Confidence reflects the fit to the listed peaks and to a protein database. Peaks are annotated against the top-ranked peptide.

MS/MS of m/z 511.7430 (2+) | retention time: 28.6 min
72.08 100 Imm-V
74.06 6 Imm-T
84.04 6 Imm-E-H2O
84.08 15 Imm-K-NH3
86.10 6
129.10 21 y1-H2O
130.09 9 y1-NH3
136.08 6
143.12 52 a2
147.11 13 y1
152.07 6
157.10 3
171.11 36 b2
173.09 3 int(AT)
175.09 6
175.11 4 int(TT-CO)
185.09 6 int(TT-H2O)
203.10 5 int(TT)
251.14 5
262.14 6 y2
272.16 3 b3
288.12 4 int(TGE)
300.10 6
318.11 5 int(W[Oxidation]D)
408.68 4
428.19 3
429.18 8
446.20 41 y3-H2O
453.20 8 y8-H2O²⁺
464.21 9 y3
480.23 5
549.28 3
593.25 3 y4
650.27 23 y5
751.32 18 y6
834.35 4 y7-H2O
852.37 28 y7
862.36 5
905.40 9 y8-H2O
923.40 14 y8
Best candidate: VATTGEW[Oxidation]DK
Estimated confidence: good
Could also be: -
Elemental formula: C44H67N11O17
Explained intensity: 87%
Cleavages seen: 8 of 8
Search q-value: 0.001
Protein: Pyruvate decarboxylase isozyme 1 (PDC1, P06169)
Position in protein: 512-520
Order not shown by the fragments: none

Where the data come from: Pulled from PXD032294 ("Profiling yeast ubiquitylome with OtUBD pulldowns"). Species of origin: Saccharomyces cerevisiae. Digestion of the proteins employed trypsin. MS used: Q Exactive.